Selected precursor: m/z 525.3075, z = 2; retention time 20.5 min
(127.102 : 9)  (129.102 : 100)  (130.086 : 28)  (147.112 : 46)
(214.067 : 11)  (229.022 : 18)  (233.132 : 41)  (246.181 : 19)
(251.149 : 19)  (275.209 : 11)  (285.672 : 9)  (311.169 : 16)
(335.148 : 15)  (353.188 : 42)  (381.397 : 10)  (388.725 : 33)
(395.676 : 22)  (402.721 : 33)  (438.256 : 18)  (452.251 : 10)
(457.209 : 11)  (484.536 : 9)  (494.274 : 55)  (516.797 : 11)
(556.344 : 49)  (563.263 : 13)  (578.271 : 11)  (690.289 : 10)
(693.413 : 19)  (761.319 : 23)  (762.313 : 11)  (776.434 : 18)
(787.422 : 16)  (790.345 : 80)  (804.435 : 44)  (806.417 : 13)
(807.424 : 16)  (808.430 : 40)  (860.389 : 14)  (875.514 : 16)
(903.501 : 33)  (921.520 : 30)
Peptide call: KLDHPNVVK
How sure: 99%
Next best: nothing close
PTMs: none | Elemental formula: C47H80N14O13 | Theoretical neutral mass: 1048.6029 Da | Precursor mass error: -2.4 ppm | Intensity explained: 54% | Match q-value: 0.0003 | Species: Homo sapiens | Measured neutral mass: 1048.600 Da
Explained peaks:
129.102 → y1-H2O
494.274 → b4
556.344 → y5
147.112 → y1
804.435 → b7
353.188 → b6 2+
808.430 → y7
402.721 → b7 2+
903.501 → b8
921.520 → y8
130.086 → y1-NH3
246.181 → y2
875.514 → a8
311.169 → internal PNV
516.797 → prec-NH3 2+
452.251 → b8 2+

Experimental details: The sample was obtained from Homo sapiens. Sample conditions: material: frontal cortex; clinical group: Alzheimer's disease. Digestion enzyme: trypsin. Recorded with HCD fragmentation (instrument: Orbitrap Eclipse).